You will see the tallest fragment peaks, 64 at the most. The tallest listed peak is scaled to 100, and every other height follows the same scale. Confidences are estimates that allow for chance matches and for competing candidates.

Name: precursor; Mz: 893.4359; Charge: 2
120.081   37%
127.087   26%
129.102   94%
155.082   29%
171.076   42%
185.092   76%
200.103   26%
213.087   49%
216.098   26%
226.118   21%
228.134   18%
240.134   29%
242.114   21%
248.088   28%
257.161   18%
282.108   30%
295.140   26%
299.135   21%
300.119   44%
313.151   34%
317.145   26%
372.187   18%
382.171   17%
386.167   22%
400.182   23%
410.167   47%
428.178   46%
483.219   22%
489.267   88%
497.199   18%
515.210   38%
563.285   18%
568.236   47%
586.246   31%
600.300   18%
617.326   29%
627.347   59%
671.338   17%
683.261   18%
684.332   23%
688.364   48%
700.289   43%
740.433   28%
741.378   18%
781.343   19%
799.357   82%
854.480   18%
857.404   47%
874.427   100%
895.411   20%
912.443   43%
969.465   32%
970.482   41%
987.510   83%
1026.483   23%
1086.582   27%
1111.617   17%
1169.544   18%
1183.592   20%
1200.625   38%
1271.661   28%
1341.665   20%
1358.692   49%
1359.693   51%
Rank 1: DPSQSANVLGEAQKLND (0.99)
Modifications: none
Monoisotopic mass: 1784.8541 Da
Intensity explained: 74%
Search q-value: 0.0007
Taxon: Staphylococcus aureus
Peak labels:
  185.092 a2
  200.103 internal AQ
  213.087 b2
  216.098 internal SQ
  228.134 internal LN
  248.088 y2
  257.161 internal QK
  282.108 b3-H2O
  295.140 internal PSQ-H2O
  300.119 b3
  313.151 internal PSQ
  372.187 internal SANV
  386.167 internal GEAQ
  400.182 a4
  410.167 b4-H2O
  428.178 b4
  489.267 y4
  497.199 b5-H2O
  515.210 b5
  568.236 b6-H2O
  586.246 b6
  600.300 y5-NH3
  617.326 y5
  671.338 y6-NH3
  683.261 b7-NH3
  688.364 y6
  700.289 b7
  781.343 b8-H2O
  799.357 b8
  857.404 y8-NH3
  874.427 y8
  895.411 b9-NH3
  912.443 b9
  969.465 b10
  970.482 y9-NH3
  987.510 y9
  1086.582 y10
  1169.544 b12
  1183.592 y11-NH3
  1200.625 y11
  1271.661 y12
  1341.665 y13-NH3
  1358.692 y13
  1359.693 y13 13C

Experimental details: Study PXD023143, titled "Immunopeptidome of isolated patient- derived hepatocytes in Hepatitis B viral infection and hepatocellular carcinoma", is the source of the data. The analysed material came from Homo sapiens. Conditions of this sample: extract: HLA-I bound peptides (immunoprecipitation). Which protease was used? None; the peptides were measured undigested. Precursors were fragmented using HCD; instrument: Orbitrap Fusion Lumos.